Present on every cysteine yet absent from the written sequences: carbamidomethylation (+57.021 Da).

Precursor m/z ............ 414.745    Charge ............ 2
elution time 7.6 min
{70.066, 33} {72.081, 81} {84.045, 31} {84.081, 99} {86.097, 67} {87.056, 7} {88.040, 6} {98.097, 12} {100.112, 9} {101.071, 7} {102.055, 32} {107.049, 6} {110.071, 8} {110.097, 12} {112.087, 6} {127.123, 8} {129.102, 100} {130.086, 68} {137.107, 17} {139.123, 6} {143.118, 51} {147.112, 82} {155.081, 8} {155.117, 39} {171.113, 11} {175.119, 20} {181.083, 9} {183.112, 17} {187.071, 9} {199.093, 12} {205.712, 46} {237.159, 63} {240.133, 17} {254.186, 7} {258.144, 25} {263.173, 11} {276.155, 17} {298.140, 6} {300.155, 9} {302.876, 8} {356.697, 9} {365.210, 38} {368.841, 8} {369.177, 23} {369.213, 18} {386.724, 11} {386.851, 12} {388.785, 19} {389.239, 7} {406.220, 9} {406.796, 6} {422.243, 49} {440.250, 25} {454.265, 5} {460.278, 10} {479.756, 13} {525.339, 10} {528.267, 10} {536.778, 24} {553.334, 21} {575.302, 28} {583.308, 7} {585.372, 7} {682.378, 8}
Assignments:
y(1) +K	147.112
y(2) +E	276.155
y(3) +L	389.239
y(4) +A	460.278
y(5) +D	575.302
b(2) +(+26)-VK	254.186
b(3) +D	369.213
b(4) +A	440.250
b(5) +L	553.334
b(6) +E	682.378
y(1)-H2O	129.102
y(1)-NH3	130.086
y(2)-H2O	258.144
b(2)-NH3	237.159
b(4)-H2O	422.243
a(1)	98.097
a(5)	525.339
int(DA)	187.071
int(DAL)	300.155
imm V	72.081
imm E-H2O	84.045
imm K-NH3	84.081
imm L/I	86.097
imm D	88.040
imm E	102.055
Rank 1: (+26)-VKDALEK
Confidence: 85%
Cleavages seen: 5 of 6; Order not fixed by the main ion series: V1-K2

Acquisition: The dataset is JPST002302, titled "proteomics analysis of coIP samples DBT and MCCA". Material from Mus musculus was analysed. Experimental condition: treatment: IgG control pull-down. Digested with trypsin. MS2 spectra: HCD, acquired on Q Exactive.